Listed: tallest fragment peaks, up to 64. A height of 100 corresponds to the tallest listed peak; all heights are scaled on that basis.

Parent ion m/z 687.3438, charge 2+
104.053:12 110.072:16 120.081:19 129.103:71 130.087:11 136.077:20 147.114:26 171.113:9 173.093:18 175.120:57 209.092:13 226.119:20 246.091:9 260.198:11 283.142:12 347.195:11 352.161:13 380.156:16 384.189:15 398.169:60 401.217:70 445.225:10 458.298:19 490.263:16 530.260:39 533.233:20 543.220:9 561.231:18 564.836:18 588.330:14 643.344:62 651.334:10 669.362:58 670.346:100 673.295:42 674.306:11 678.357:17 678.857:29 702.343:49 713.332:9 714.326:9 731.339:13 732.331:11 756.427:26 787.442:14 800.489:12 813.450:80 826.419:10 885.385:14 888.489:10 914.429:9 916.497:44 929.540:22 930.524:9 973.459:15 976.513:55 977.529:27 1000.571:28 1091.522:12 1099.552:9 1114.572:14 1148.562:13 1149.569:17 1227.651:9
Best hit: KN[Ammonia-loss]GDYGLLEPER
How sure: favoured, 75%
Precursor neutral mass: 1372.673 Da
Interpreted peaks: imm. Y (136.077) | internal GL (171.113) | y1+ (175.120) | b2-NH3+ (209.092) | b2+ (226.119) | b3+ (283.142) | b4-H2O+ (380.156) | y3-NH3+ (384.189) | b4+ (398.169) | y3+ (401.217) | y4+ (530.260) | b5-H2O+ (543.220) | b5+ (561.231) | y5+ (643.344) | b7-H2O+ (713.332) | b7+ (731.339) | y6+ (756.427) | y7+ (813.450) | b8-H2O+ (826.419) | b9+ (973.459) | y8+ (976.513) | y10+ (1148.562) | y10+ isotope (1149.569)

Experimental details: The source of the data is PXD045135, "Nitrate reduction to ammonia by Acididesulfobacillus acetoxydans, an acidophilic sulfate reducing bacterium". The sample originates from Acididesulfobacillus acetoxydans. Sample details: strain: DSM 29876; material: cells; medium: anoxic basal medium with glycerol and yeast extract; time: mid-exponential phase; treatment: nitrate as electron acceptor (20 mM nitrate). Digestion was done with trypsin. Instrument: Orbitrap Exploris 480, HCD.